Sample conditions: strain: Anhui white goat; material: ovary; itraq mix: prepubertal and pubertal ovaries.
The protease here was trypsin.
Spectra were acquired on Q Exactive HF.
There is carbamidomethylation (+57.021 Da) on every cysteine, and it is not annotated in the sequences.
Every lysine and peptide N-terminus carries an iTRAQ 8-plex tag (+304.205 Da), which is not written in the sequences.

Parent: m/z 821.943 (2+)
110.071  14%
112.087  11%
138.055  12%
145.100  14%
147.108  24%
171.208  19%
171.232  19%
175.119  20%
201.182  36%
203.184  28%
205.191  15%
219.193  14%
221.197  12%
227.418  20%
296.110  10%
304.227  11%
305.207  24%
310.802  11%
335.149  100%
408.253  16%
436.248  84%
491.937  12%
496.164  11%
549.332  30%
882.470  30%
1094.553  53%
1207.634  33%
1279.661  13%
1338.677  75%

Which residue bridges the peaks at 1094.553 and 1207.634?
Delta = 113.081; match: leucine or isoleucine (L/I) (residue mass 113.084).

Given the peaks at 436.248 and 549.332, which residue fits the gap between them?
The residue matching the gap of 113.084 is leucine or isoleucine (L/I), residue mass 113.084.

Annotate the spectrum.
{"y1 +R": 175.119, "y2 +C": 335.149, "y4 +KD": 882.470, "y6 +PD": 1094.553, "y7 +L": 1207.634, "b1 +M": 436.248, "b2 +L": 549.332, "a1": 408.253, "Imm-R-NH3": 112.087}

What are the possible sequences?
MLPDKDCR
Posterior probability: 0.95

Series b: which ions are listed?
b1 and b2.

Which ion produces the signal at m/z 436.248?
The signal at m/z 436.248 is annotated b1: the first residue (M), charge 1+.